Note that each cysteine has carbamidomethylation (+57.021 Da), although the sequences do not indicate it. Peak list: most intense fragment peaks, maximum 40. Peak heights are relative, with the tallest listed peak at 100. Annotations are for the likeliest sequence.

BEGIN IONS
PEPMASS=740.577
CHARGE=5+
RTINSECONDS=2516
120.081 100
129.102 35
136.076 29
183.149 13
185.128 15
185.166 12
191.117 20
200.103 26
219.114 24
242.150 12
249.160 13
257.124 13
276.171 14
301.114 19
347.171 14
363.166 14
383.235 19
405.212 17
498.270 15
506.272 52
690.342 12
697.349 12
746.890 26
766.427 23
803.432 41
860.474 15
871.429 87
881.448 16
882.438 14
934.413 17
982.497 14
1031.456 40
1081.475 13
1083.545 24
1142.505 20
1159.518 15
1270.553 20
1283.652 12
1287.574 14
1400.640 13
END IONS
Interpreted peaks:
m/z 383.235: y3 +HVK
m/z 498.270: y4 +D
m/z 871.429: y7 +PFE
m/z 1031.456: y8 +C
m/z 1159.518: y9 +Q
m/z 1287.574: y10 +Q
m/z 1400.640: y11 +L
m/z 276.171: b2 +FK
m/z 690.342: b6
m/z 934.413: b8 +EN[+0.9840]
m/z 1081.475: b9 +F
m/z 697.349: b12²⁺ +KAL
m/z 746.890: b13²⁺ +V
m/z 803.432: b14²⁺ +L
m/z 129.102: y1-H2O
m/z 1142.505: y9-NH3
m/z 1270.553: y10-NH3
m/z 185.128: internal AL
m/z 191.117: internal AF-CO
m/z 200.103: internal AQ
m/z 219.114: internal AF
m/z 242.150: internal LQ
m/z 257.124: internal QQ
m/z 347.171: internal FAQ
m/z 363.166: internal AQY
m/z 405.212: internal QYL
m/z 120.081: immonium F
m/z 136.076: immonium Y
ID: FKDLGEEN[+0.9840]FKALVLIAFAQYLQQCPFEDHVK
Confidence: 85%
Modifications: deamidation on N8 | Molecular formula: C172H256N40O49S | Share of listed intensity explained: 75% | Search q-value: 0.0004 | Neutral mass: 3697.849 Da | Residues whose order the peaks leave open: F1-K2, D3-E6, E7-N8, K10-L12, I15-Y20, P25-E27, H29-K31

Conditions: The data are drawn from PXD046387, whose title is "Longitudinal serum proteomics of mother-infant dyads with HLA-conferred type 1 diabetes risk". Origin (species): Homo sapiens. Experimental condition: material: serum; clinical group: HLA-conferred type 1 diabetes risk. Digestion was done with trypsin. Precursors were fragmented using HCD; instrument: Q Exactive HF.